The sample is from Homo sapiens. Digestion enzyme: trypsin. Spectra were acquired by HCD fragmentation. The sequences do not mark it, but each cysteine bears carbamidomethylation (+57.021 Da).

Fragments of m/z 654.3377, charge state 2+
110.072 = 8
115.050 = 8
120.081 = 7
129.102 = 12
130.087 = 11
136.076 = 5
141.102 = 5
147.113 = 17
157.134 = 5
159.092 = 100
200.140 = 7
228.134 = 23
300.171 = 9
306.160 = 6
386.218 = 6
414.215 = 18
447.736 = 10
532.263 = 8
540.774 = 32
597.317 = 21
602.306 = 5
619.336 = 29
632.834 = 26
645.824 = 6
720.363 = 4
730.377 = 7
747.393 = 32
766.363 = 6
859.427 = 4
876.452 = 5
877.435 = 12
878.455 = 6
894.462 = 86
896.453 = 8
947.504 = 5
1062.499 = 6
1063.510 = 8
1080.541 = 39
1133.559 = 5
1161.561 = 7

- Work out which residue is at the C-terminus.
  The residue is lysine (K).

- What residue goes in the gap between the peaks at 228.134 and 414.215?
  With a residue mass of 186.079, tryptophan (W) matches the gap of 186.081.

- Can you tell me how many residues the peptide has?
  Peptide length = 10 residues.

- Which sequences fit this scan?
  [Carbamyl]-ALWFQGRCVK
Assignment confidence: 0.99

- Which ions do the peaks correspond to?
  159.092  immonium W
894.462  y7
1080.541  y8
747.393  y6
540.774  y8(2+)
619.336  y5
228.134  b2
597.317  y9(2+)
414.215  b3
147.113  y1
877.435  y7-NH3
129.102  y1-H2O
130.087  y1-NH3
447.736  y7(2+)
300.171  int. LW
1063.510  y8-NH3
115.050  b1
532.263  y8-NH3(2+)
120.081  immonium F
200.140  a2
1161.561  b9
1062.499  b8
645.824  prec-NH3(2+)
386.218  a3
602.306  y5-NH3

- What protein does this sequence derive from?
  Matrin-3 (MATR3, P43243), residues 556 to 565.

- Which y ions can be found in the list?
  y1, y5, y6, y7, y8 and y9.